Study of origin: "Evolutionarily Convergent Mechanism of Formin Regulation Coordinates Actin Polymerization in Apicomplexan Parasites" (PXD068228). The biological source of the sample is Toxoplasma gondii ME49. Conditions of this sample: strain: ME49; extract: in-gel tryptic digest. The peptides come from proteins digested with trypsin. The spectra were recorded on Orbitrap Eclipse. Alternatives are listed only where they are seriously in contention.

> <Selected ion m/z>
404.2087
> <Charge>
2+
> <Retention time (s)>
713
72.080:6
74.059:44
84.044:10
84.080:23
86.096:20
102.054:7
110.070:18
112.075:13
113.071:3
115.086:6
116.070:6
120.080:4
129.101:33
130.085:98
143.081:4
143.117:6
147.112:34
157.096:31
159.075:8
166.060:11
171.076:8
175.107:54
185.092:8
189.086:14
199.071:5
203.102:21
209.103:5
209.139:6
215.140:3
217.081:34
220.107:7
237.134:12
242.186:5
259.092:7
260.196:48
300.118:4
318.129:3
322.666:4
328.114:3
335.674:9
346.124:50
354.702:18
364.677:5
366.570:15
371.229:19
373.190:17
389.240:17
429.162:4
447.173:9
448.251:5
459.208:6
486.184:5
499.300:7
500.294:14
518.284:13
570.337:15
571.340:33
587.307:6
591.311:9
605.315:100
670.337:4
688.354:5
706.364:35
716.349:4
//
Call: TTSEELK - 99%
Calculated mass: 806.4022 Da
Mass error: +0.8 ppm
Backbone bonds with an ion: 6 of 6
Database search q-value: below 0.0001
Precursor neutral mass: 806.403 Da
Order not shown by the fragments: none
Fragment ions: 74.059 -> a1, 84.044 -> immonium E-H2O, 84.080 -> immonium K-NH3, 86.096 -> immonium L/I, 102.054 -> immonium E, 129.101 -> y1-H2O, 130.085 -> y1-NH3, 147.112 -> y1, 171.076 -> TS-H2O internal, 175.107 -> a2, 185.092 -> b2-H2O, 189.086 -> TS internal, 199.071 -> SE-H2O internal, 203.102 -> b2, 217.081 -> SE internal, 242.186 -> y2-H2O, 259.092 -> EE internal, 260.196 -> y2, 300.118 -> TSE-H2O internal, 318.129 -> TSE internal, 328.114 -> SEE-H2O internal, 346.124 -> SEE internal, 371.229 -> y3-H2O, 389.240 -> y3, 447.173 -> TSEE internal, 459.208 -> SEEL internal, 518.284 -> y4, 587.307 -> y5-H2O, 605.315 -> y5, 688.354 -> y6-H2O, 706.364 -> y6